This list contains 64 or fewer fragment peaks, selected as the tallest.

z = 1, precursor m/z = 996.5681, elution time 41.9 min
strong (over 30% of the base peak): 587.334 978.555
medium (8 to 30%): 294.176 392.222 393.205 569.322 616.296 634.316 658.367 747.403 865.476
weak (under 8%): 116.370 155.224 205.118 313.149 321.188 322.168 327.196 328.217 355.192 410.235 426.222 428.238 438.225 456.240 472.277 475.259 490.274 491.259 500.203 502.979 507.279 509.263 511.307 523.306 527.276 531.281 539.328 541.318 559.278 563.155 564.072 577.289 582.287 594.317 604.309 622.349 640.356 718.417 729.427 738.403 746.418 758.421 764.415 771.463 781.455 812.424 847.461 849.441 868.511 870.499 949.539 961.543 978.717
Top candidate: QPLAPSGLTL (99%)
Mods: none | Molecular formula: C45H77N11O14 | Precursor mass error: -4.3 ppm | Intensity explained: 71% | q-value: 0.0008 | Source protein: Rhomboid domain-containing protein 2 (RHBDD2, Q6NTF9) | Position in protein: 41-50 | Neutral mass: 995.561 Da
What each peak is:
y6: 587.33
precursor-H2O: 978.56
y6-H2O: 569.32
y7: 658.37
b9: 865.48
b7-NH3: 634.32
b8-NH3: 747.40
internal PSGL: 355.19
b8: 764.42
b9-H2O: 847.46
b6: 594.32
internal PSGLT: 456.24
b4: 410.24
y9: 868.51
b8-H2O: 746.42
internal APSG: 313.15
b6-NH3: 577.29
b5: 507.28
y7-H2O: 640.36
y5: 490.27
y5-H2O: 472.28
y3-H2O: 328.22
y8: 771.46

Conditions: Organism: Homo sapiens. Experimental condition: material: pleural effusion cells; clinical group: epithelioid malignant pleural mesothelioma; extract: HLA class I peptides (W6/32 immunoprecipitation). Undigested sample; no protease applied. Run on Bruker Daltonics timsTOF series.